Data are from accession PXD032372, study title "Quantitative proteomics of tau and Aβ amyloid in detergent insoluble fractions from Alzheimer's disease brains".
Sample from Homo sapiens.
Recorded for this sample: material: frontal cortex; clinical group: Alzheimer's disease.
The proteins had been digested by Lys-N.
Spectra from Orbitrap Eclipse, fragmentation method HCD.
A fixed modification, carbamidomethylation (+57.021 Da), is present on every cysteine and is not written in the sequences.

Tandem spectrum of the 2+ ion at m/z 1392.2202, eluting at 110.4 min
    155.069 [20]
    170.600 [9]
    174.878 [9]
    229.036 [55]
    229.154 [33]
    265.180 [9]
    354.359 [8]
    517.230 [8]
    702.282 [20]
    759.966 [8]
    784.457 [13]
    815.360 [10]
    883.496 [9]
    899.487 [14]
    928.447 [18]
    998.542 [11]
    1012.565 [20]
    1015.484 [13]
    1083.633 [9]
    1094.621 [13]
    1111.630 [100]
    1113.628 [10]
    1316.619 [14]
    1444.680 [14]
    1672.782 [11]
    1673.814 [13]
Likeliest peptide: KNLSDLIDLVPSLCEDLLSSVDQPL (0.60)
What each peak is: 229.154 is y2 | 784.457 is b7 | 899.487 is b8 | 1012.565 is b9 | 1083.633 is a10 | 1094.621 is b10-NH3 | 1111.630 is b10 | 1672.782 is y15